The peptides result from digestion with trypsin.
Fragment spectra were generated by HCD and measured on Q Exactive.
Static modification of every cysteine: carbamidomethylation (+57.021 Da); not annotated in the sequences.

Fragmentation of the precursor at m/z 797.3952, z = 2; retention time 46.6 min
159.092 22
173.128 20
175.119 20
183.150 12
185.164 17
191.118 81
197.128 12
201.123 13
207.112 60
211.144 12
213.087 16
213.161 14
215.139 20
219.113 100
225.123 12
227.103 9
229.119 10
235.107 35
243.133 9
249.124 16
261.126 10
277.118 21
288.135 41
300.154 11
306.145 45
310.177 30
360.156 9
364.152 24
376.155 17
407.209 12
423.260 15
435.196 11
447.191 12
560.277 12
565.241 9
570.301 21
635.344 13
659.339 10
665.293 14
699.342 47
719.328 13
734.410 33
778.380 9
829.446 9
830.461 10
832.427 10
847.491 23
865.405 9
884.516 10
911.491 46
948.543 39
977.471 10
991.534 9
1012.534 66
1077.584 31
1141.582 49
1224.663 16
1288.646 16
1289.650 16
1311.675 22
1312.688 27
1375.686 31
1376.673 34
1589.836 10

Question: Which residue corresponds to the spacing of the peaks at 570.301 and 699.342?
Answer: The gap is 129.041, which matches glutamate (E), residue mass 129.043.

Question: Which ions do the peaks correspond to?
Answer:
m/z 310.177: y2+
m/z 423.260: y3+
m/z 570.301: y4+
m/z 699.342: y5+
m/z 911.491: y7+
m/z 1012.534: y8+
m/z 1141.582: y9+
m/z 1288.646: y10+
m/z 1375.686: y11+
m/z 219.113: b2+
m/z 306.145: b3+
m/z 635.344: y5-CH4SO+
m/z 734.410: y6-CH4SO+
m/z 847.491: y7-CH4SO+
m/z 948.543: y8-CH4SO+
m/z 1077.584: y9-CH4SO+
m/z 1311.675: y11-CH4SO+
m/z 288.135: b3-H2O+
m/z 665.293: b6-H2O+
m/z 778.380: b7-H2O+
m/z 191.118: a2+
m/z 185.164: internal IV-CO
m/z 197.128: internal TI-H2O
m/z 201.123: internal VE-CO
m/z 207.112: internal SF-CO
m/z 213.161: internal IV
m/z 215.139: internal TI
m/z 229.119: internal VE
m/z 235.107: internal SF
m/z 249.124: internal FE-CO
m/z 261.126: internal M(ox)I
m/z 277.118: internal FE
m/z 364.152: internal SFE
m/z 376.155: internal VEM(ox)
m/z 1289.650: y10+ isotope
m/z 1312.688: y11-CH4SO+ isotope

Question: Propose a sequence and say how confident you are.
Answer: FASFETIVEM(ox)IYK 0.99